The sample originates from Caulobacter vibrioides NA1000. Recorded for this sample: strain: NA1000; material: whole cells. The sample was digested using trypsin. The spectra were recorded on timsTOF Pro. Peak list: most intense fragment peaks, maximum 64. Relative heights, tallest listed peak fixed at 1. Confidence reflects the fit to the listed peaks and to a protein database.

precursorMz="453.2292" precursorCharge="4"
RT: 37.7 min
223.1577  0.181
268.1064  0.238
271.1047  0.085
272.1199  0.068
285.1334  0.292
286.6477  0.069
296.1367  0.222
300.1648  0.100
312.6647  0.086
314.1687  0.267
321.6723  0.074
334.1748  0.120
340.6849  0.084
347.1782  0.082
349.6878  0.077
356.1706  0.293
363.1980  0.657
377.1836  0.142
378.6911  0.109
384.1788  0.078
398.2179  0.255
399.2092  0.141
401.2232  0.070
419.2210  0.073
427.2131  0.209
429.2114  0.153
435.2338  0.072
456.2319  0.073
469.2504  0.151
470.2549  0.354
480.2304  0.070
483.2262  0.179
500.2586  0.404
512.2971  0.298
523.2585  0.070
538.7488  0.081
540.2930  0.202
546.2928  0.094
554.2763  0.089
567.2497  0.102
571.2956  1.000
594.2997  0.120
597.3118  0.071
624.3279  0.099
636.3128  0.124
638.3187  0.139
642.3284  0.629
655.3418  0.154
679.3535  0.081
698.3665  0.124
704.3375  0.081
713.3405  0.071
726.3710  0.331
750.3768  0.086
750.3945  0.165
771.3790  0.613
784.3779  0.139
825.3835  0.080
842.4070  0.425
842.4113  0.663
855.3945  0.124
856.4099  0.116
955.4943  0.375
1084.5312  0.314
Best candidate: AAFHLWEIAEAAHSTR
Conf.: confident, 99%
Modifications: none
Molecular formula: C82H120N24O23
Calculated monoisotopic mass: 1808.8958 Da
Precursor mass error: -4.5 ppm
Matched intensity: 63%
Backbone bonds with an ion: 10 of 15
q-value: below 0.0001
Source protein: Citrate lyase beta chain/citryl-CoA lyase subunit (CCNA_03774, A0A0H3CCF9)
Taxon: Caulobacter vibrioides
Precursor neutral mass: 1808.888 Da
Order taken from the database: A1-H4, S14-R16
What each peak is: int FH 285.1334, int AHS 296.1367, y6-H2O++ 312.6647, int EIA 314.1687, y6++ 321.6723, int AFH 356.1706, y3 363.1980, y7-H2O++ 377.1836, int FHL 398.2179, b4 427.2131, int LWE 429.2114, y9-H2O++ 469.2504, y4-NH3 483.2262, y4 500.2586, a5 512.2971, b5 540.2930, y5 571.2956, y6-H2O 624.3279, y6 642.3284, b6 726.3710, y7 771.3790, y8-NH3 825.3835, y8 842.4113, y9 955.4943, y10 1084.5312